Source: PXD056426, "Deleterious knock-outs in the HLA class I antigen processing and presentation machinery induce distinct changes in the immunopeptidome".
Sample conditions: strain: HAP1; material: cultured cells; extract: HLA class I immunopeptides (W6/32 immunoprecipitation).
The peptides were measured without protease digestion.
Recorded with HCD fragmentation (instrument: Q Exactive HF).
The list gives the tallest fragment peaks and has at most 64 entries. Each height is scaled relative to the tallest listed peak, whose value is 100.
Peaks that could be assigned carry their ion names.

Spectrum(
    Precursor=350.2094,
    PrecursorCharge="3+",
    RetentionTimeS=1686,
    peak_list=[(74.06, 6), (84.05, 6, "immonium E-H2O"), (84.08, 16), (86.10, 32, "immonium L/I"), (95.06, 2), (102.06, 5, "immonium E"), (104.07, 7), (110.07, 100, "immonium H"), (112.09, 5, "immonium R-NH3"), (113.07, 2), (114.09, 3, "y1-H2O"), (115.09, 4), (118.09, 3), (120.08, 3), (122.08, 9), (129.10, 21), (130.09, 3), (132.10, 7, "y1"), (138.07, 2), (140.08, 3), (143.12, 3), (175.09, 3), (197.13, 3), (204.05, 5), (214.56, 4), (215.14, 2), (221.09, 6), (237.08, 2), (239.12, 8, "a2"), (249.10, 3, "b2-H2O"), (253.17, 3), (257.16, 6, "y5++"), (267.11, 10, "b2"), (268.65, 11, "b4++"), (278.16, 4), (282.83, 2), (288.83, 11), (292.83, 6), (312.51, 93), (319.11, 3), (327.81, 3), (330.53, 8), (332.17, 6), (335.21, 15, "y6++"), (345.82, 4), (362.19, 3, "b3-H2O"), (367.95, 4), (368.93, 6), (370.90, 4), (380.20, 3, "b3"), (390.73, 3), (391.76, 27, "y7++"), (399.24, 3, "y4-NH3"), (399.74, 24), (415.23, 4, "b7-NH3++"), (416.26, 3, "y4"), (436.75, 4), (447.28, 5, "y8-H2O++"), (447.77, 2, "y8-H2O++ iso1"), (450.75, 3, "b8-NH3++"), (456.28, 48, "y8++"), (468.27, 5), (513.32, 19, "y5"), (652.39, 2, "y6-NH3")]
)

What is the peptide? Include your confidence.
HELRPGRAL (0.99)

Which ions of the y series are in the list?
y1, y4, y5, y6, y7 and y8.

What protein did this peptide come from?
RNA-binding protein 14 (RBM14, Q96PK6), residues 58 to 66.

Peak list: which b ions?
b2, b3 and b4.